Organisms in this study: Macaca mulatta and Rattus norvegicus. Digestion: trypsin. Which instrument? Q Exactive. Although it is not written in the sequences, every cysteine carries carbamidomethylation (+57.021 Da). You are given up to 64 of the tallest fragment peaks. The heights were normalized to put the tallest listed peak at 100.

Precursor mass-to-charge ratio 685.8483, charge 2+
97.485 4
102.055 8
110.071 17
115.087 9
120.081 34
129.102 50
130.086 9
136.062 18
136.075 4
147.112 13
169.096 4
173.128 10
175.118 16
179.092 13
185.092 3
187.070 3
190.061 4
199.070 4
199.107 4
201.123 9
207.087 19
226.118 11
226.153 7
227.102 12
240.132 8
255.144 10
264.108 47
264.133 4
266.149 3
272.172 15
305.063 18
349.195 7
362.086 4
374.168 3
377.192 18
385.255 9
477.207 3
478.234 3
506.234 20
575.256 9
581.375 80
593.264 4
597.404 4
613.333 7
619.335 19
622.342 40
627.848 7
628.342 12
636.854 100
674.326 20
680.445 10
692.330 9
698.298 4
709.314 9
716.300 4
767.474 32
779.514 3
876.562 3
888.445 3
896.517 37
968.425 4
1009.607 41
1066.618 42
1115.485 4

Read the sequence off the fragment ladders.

Charge 2+ and m/z 685.8483 put the neutral mass of the precursor at 1369.682 Da.

y series, read from the C-terminus, beginning at water plus a proton (19.018):
y1 175.118: +156.100 = R
y2 272.172: +97.054 = P
y3 385.255: +113.083 = L/I
y5 581.375: +196.120 = a gap (could be P + V, in either order)
y6 680.445: +99.070 = V
y7 767.474: +87.029 = S
y8 896.517: +129.043 = E
y9 1009.607: +113.090 = L/I
y10 1066.618: +57.011 = G
Last y -> MH+ (whole peptide): 304.07 = an unassigned stretch

b-ion series, N-terminus onward, starting at 1.007 (a proton):
b 305.063: +304.056 = an unassigned stretch
b 362.086: +57.023 = G

Together the steps give [304.056 Da]GLESV[196.120 Da]LPR, with each open stretch written as its mass. Leu and Ile weigh the same, so both are written L.

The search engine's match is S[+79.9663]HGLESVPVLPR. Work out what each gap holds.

304.056 = S[+79.9663]H (calculated 304.057)
196.120 = PV (calculated 196.121)
Its calculated mass is 1369.676 Da, and the precursor gives 1369.682.

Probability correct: 0.99
Ion assignments:
102.055  imm. E
110.071  imm. H
175.118  y1+
207.087  b2-H3PO4+
255.144  y2-NH3+
264.108  b3-H3PO4+
272.172  y2+
305.063  b2+
362.086  b3+
377.192  b4-H3PO4+
385.255  y3+
506.234  b5-H3PO4+
581.375  y5+
593.264  b6-H3PO4+
636.854  precursor-H3PO4++
680.445  y6+
692.330  b7-H3PO4+
767.474  y7+
888.445  b9-H3PO4+
896.517  y8+
968.425  b9-H2O+
1009.607  y9+
1066.618  y10+